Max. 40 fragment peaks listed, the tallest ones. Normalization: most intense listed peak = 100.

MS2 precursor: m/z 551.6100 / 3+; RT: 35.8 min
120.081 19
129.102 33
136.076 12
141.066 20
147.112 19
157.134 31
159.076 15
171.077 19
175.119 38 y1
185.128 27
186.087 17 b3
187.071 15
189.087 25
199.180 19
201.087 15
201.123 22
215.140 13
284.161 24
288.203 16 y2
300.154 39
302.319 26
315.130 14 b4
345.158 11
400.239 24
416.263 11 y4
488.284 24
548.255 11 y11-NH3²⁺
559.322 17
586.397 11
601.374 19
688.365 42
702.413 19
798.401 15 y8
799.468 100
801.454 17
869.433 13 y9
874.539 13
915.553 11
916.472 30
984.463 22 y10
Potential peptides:
1. GGAELLQDAGGHMGALR 99%
Modified residues: none
Elemental formula: C68H113N23O23S
Calculated mass: 1651.8100 Da
Share of listed intensity explained: 18%
Bonds covered: 8 of 16
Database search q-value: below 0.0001
Neutral mass: 1651.808 Da
Likely also present: LADIEAALER, charge 2, m/z 550.80; its peaks: 185.128: b2 | 300.154: b3 | 488.284: y4 | 559.322: y5 | 688.365: y6 | 916.472: y8

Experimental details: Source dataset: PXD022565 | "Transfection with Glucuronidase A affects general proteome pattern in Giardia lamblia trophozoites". This one is from Giardia duodenalis assemblage B. Recorded for this sample: strain: WBC6; material: trophozoites; genotype: wild type (untransfected); medium: modified TYI-S-33. Protein digestion was performed with trypsin. Acquisition: HCD on Q Exactive HF.